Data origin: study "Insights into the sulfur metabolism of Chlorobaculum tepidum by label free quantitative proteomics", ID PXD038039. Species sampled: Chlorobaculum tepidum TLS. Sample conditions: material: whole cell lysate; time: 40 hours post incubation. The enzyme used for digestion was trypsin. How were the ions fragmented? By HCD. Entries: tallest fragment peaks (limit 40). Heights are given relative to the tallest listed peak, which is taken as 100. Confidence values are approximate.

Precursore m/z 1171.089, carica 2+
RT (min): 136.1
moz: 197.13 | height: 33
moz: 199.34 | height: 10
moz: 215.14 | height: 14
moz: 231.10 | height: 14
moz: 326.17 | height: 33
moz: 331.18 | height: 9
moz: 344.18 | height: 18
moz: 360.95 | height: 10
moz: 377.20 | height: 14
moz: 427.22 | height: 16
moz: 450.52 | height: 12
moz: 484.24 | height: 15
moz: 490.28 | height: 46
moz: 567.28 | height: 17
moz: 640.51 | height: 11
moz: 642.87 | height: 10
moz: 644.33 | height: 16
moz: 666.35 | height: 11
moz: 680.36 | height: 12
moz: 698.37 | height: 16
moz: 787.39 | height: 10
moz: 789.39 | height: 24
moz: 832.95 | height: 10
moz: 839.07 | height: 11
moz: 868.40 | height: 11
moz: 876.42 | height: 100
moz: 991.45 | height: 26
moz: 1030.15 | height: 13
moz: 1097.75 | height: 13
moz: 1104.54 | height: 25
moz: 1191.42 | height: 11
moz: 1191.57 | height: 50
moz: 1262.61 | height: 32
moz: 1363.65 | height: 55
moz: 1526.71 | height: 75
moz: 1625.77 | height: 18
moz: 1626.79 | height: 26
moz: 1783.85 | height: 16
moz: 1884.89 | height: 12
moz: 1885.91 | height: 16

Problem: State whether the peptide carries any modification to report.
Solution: No modification to report.

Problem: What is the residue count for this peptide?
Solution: Number of residues: 22.

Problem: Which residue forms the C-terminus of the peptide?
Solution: That is arginine (R).

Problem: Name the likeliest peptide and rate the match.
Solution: ITELTGTVYTASLDSPSDIAMR
Match confidence: 99%
Other possibilities: nothing close

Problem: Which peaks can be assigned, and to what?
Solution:
- 197.13: b2-H2O
- 215.14: b2
- 231.10: int(TE)
- 326.17: b3-H2O
- 344.18: b3
- 377.20: y3
- 484.24: int(PSDIA)
- 490.28: y4
- 698.37: b7-H2O
- 789.39: y7
- 876.42: y8
- 991.45: y9
- 1104.54: y10
- 1191.57: y11
- 1262.61: y12
- 1363.65: y13
- 1526.71: y14
- 1625.77: y15
- 1626.79: y15 M+1
- 1783.85: y17
- 1884.89: y18
- 1885.91: y18 M+1

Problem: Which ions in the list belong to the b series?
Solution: b2 and b3.